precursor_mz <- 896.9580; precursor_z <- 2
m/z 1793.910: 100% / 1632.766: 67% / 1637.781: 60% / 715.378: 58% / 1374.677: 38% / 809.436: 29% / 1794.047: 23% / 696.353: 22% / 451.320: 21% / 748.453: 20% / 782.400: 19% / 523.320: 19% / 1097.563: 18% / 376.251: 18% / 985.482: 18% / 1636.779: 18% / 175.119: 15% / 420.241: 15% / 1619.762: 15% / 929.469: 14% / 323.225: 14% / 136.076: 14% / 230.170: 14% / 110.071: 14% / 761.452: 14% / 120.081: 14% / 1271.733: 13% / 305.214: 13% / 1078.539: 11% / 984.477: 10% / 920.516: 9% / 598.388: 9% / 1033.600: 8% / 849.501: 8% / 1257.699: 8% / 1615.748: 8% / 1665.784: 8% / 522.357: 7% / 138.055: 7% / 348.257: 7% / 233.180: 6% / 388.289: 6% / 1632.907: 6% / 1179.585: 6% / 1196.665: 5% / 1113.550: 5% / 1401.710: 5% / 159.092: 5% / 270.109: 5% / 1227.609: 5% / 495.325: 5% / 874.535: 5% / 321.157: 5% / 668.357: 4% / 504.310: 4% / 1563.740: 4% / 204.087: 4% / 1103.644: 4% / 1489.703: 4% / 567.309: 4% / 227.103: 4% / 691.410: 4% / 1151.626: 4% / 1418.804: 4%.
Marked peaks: y1 +R (175.12), y5 (715.38), y8 +PGD (984.48), y9 +L (1097.56), b1 +[TMTpro]-D (420.24), b2 +F (567.31), b3 +E (696.35), b4 +L (809.44), b7 +PGD (1078.54), b8 +T (1179.59), y2-NH3 (321.16), a3 (668.36), int(PGD) (270.11), imm(F) (120.08), imm(Y) (136.08), tag ion (305.21)
Proposed peptide: [TMTpro]-DFELPGDTLYYR [99%]
Precursor mass error: +0.6 ppm | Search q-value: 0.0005 | Organism: Rattus norvegicus | Neutral mass: 1791.901 Da | Residues the ladder does not order: P5-D7, L9-Y11

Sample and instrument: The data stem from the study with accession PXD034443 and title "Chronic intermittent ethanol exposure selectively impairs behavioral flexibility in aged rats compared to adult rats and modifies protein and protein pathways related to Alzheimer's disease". Origin (species): Rattus norvegicus. Experimental condition: material: hippocampus; time: young adult (8 weeks old at start); tmt mix: ethanol gavage and water gavage rats; fraction: 20. Proteins were digested with trypsin. Mass spectrometer used: Q Exactive HF.